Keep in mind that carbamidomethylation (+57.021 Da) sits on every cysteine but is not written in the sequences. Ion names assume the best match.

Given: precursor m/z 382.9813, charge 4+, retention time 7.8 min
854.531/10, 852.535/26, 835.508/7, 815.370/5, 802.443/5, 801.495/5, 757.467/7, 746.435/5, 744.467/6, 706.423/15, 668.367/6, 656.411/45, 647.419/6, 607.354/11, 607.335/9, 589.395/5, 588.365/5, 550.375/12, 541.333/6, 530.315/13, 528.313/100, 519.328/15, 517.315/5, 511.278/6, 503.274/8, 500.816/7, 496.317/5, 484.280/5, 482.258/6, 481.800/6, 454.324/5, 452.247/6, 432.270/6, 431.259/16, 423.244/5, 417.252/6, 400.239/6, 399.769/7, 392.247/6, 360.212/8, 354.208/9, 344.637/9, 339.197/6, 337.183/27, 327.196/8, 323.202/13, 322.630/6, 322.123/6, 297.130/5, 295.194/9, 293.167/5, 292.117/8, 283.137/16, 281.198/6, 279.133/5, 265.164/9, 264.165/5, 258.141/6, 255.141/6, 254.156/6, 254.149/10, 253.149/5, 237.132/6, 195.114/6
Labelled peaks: b2 (258.141) | internal PGQ (283.137) | b3-H2O (337.183) | b6²⁺ (339.197) | y11³⁺ (392.247) | y4 (431.259) | b4 (452.247) | y5-NH3 (511.278) | internal PPKPV (519.328) | y5 (528.313) | b10-NH3²⁺ (541.333) | internal PVKPGQ (607.354) | internal PPKPVK (647.419) | y6 (656.411) | y8-NH3 (835.508) | y8 (852.535)
Proposed peptide: (+42.01)-SKPPPKPVKPGQVK
Probability correct: 0.99
Modified residues: acetylation on the N-terminus | Molecular formula: C71H121N19O18 | Calculated monoisotopic mass: 1527.9137 Da | Precursor mass error: -11.5 ppm | Matched intensity: 48% | Backbone bonds with an ion: 7 of 13 | Protein match: Osteoclast-stimulating factor 1 (OSTF1, Q92882) | Position in protein: 2-15 | Precursor neutral mass: 1527.896 Da | Residues the ladder does not order: S1-K2, P5-K6, P7-V8, G11-K14

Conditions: Sample: Homo sapiens. Conditions of this sample: material: esophagogastric junction tissue. Digestion protease: trypsin. Data acquired on autoflex.